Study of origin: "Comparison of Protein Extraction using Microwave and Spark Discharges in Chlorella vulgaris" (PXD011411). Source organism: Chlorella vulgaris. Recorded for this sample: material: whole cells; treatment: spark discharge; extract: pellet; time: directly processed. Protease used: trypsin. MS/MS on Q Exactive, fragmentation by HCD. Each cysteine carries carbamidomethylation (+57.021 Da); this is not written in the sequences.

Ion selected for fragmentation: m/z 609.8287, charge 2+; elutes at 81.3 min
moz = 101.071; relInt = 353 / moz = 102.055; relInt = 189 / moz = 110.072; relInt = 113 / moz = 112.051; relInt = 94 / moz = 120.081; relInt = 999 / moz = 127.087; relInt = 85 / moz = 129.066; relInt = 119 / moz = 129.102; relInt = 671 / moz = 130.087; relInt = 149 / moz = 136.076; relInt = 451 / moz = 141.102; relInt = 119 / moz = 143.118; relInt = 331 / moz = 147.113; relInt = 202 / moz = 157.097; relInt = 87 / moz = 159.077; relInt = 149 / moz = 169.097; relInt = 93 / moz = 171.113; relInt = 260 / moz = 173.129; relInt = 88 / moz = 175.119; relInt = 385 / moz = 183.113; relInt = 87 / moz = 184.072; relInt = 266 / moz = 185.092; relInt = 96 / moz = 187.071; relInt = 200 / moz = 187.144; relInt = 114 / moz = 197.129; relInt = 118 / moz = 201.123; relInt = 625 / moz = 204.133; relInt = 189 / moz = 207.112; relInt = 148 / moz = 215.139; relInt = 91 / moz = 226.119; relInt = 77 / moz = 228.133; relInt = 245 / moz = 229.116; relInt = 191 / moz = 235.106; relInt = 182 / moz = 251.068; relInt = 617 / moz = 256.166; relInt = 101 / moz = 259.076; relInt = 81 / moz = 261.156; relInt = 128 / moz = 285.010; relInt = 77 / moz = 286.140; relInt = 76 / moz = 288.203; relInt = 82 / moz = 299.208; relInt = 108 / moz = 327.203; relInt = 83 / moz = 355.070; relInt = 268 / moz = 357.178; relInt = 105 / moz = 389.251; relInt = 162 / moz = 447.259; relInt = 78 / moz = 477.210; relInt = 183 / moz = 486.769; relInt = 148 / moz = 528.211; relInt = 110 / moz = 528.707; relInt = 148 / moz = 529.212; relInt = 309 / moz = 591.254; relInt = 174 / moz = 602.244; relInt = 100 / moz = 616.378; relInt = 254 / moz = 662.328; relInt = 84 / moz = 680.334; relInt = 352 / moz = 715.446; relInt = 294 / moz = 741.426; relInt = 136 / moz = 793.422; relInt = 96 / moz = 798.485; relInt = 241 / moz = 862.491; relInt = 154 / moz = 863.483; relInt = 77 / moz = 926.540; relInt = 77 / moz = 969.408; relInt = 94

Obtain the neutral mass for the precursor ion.
1217.643 Da, from (m/z − 1.00728) × 2.

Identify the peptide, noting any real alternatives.
DLQM(ox)VNITLR [confident]

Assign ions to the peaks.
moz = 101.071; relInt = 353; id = imm. Q / moz = 102.055; relInt = 189; id = ? / moz = 110.072; relInt = 113; id = ? / moz = 112.051; relInt = 94; id = ? / moz = 120.081; relInt = 999; id = ? / moz = 127.087; relInt = 85; id = ? / moz = 129.066; relInt = 119; id = ? / moz = 129.102; relInt = 671; id = ? / moz = 130.087; relInt = 149; id = ? / moz = 136.076; relInt = 451; id = ? / moz = 141.102; relInt = 119; id = ? / moz = 143.118; relInt = 331; id = ? / moz = 147.113; relInt = 202; id = ? / moz = 157.097; relInt = 87; id = ? / moz = 159.077; relInt = 149; id = ? / moz = 169.097; relInt = 93; id = ? / moz = 171.113; relInt = 260; id = ? / moz = 173.129; relInt = 88; id = ? / moz = 175.119; relInt = 385; id = y1 / moz = 183.113; relInt = 87; id = ? / moz = 184.072; relInt = 266; id = ? / moz = 185.092; relInt = 96; id = ? / moz = 187.071; relInt = 200; id = ? / moz = 187.144; relInt = 114; id = ? / moz = 197.129; relInt = 118; id = ? / moz = 201.123; relInt = 625; id = a2 / moz = 204.133; relInt = 189; id = ? / moz = 207.112; relInt = 148; id = ? / moz = 215.139; relInt = 91; id = ? / moz = 226.119; relInt = 77; id = ? / moz = 228.133; relInt = 245; id = ? / moz = 229.116; relInt = 191; id = b2 / moz = 235.106; relInt = 182; id = ? / moz = 251.068; relInt = 617; id = ? / moz = 256.166; relInt = 101; id = ? / moz = 259.076; relInt = 81; id = ? / moz = 261.156; relInt = 128; id = ? / moz = 285.010; relInt = 77; id = ? / moz = 286.140; relInt = 76; id = ? / moz = 288.203; relInt = 82; id = y2 / moz = 299.208; relInt = 108; id = ? / moz = 327.203; relInt = 83; id = ? / moz = 355.070; relInt = 268; id = ? / moz = 357.178; relInt = 105; id = b3 / moz = 389.251; relInt = 162; id = y3 / moz = 447.259; relInt = 78; id = ? / moz = 477.210; relInt = 183; id = ? / moz = 486.769; relInt = 148; id = y8-18(2+) / moz = 528.211; relInt = 110; id = ? / moz = 528.707; relInt = 148; id = ? / moz = 529.212; relInt = 309; id = ? / moz = 591.254; relInt = 174; id = ? / moz = 602.244; relInt = 100; id = ? / moz = 616.378; relInt = 254; id = y5 / moz = 662.328; relInt = 84; id = ? / moz = 680.334; relInt = 352; id = ? / moz = 715.446; relInt = 294; id = y6 / moz = 741.426; relInt = 136; id = ? / moz = 793.422; relInt = 96; id = ? / moz = 798.485; relInt = 241; id = y7-64 / moz = 862.491; relInt = 154; id = ? / moz = 863.483; relInt = 77; id = ? / moz = 926.540; relInt = 77; id = y8-64 / moz = 969.408; relInt = 94; id = ?

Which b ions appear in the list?
b2 and b3.

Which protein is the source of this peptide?
Prohibitin (D9Q98_003494, A0A9D4YZH2), residues 94 to 103.

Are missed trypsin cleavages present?
Count: 0.